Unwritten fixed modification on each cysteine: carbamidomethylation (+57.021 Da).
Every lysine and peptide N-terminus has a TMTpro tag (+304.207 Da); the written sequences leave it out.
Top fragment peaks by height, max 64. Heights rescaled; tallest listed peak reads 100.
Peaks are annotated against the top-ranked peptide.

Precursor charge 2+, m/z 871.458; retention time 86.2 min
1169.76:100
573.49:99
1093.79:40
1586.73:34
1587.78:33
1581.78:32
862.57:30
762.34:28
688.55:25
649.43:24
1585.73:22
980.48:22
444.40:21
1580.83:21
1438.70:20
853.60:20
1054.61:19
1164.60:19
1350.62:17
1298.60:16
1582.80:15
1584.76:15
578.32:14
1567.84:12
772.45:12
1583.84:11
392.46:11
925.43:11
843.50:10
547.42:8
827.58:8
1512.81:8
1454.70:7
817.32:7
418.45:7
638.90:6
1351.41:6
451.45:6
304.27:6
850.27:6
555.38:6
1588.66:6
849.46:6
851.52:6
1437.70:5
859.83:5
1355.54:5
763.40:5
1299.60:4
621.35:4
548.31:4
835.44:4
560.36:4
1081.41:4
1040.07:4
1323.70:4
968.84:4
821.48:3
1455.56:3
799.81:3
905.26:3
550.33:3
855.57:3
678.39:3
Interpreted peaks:
| m/z | ion |
|---|---|
| 444.40 | y4 |
| 573.49 | y5 |
| 688.55 | y6 |
| 817.32 | y7 |
| 980.48 | y8 |
| 1093.79 | y9 |
| 547.42 | y9^2 |
| 1164.60 | y10 |
| 1350.62 | y11 |
| 392.46 | b1 |
| 578.32 | b2 |
| 649.43 | b3 |
| 762.34 | b4 |
| 925.43 | b5 |
| 1054.61 | b6 |
| 1169.76 | b7 |
| 1298.60 | b8 |
| 1355.54 | b9 |
| 1454.70 | b10 |
| 1567.84 | b11 |
| 555.38 | y5-H2O |
| 560.36 | b2-H2O |
| 550.33 | a2 |
| 621.35 | a3 |
| 862.57 | p-H2O^2 |
| 763.40 | b4 13C |
| 1299.60 | b8 13C |
| 1455.56 | b10 13C |
Call: SWALYEDEGVIR [99%]
Formula: C73[13C]7H121N17[15N]2O24; Calculated mass: 1740.9007 Da; Share of listed intensity explained: 61%; Protein match: NCK-interacting protein with SH3 domain (NCKIPSD, Q9NZQ3); Taxon: Homo sapiens; Measured neutral mass: 1740.901 Da

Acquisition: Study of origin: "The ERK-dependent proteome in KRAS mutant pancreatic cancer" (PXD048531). The sample derives from Homo sapiens. Proteins were proteolysed with trypsin. Mass spectrometer: Orbitrap Fusion Lumos. Fragmentation method: CID. Fragment m/z values are accurate only to about 0.5.